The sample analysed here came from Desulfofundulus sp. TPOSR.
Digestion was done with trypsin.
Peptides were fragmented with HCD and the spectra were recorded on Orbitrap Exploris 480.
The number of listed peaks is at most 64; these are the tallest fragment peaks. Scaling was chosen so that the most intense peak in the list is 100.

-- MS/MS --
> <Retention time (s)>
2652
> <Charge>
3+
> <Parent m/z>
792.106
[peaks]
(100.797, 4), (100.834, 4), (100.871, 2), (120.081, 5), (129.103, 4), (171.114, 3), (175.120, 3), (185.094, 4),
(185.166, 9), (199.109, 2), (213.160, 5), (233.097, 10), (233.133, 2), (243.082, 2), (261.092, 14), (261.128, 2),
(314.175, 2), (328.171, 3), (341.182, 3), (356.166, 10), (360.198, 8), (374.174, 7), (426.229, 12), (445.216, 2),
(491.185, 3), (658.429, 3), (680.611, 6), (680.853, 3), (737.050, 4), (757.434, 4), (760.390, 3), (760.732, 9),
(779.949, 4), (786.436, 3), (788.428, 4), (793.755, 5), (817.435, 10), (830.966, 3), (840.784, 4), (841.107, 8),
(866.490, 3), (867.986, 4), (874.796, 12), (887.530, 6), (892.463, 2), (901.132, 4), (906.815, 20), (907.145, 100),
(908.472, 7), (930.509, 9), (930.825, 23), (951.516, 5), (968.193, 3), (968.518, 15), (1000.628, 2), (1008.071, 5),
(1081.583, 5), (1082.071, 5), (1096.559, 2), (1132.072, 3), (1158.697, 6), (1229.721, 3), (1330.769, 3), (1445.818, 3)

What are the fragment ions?
y(1)-H2O (129.10) | a(2) (185.17) | b(2) (213.16) | b(3) (360.20) | y(7) (658.43) | y(16) 2+ (779.95) | parent-NH3 3+ (786.44) | y(9) (887.53) | y(19) 2+ (951.52) | y(10) (1000.63) | y(20) 2+ (1008.07) | y(21) 2+ (1081.58) | y(12) (1158.70) | y(13) (1229.72) | y(14) (1330.77) | y(15) (1445.82)

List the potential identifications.
VIM[+15.9949]IDDIIDTAGTITQGAAALKK
Confidence: very high

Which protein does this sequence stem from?
Ribose-phosphate pyrophosphokinase (prs, A0A1M6CUL5, Desulfofundulus thermosubterraneus), residues 238 to 260.

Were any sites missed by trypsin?
1, C-terminal to K22.

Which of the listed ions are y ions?
y7, y9, y10, y12, y13, y14, y15, y16, y19, y20 and y21.